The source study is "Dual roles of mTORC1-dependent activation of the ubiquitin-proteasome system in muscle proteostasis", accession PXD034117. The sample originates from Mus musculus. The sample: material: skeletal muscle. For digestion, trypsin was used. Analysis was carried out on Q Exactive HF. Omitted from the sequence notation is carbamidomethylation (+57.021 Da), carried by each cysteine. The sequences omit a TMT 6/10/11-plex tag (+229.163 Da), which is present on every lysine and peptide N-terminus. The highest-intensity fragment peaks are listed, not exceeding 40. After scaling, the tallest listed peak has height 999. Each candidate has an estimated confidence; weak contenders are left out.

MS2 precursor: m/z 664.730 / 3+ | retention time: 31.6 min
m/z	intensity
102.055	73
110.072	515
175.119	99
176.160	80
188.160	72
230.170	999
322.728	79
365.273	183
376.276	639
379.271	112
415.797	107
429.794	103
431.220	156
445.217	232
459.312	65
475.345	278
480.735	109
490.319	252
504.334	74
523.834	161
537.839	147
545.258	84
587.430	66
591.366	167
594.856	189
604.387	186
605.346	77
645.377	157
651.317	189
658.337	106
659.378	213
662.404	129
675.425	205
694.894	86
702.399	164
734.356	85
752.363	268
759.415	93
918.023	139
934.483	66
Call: KGITSENEAEVK, probability 99%
Mods: only the fixed ones
Molecular formula: C78[13C]12H153N18[15N]3O28
Matched intensity: 46%
Bonds covered: 9 of 11
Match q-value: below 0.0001
Protein match: Wolframin (Wfs1, P56695)
Assigned peaks:
* 102.055 = imm(E)
* 230.170 = intact tag
* 322.728 = b2 2+
* 376.276 = y1
* 379.271 = b3 2+
* 429.794 = b4 2+
* 475.345 = y2
* 587.430 = b1
* 594.856 = b7 2+
* 604.387 = y3
* 659.378 = b8 2+
* 675.425 = y4
* 694.894 = b9 2+
* 759.415 = b10 2+
Further peaks fit a co-eluting peptide: YEETHAELEASQK/3 at m/z 665.02, with y2 504.334, y3 591.366, b3 651.317, y4 662.404, b4 752.363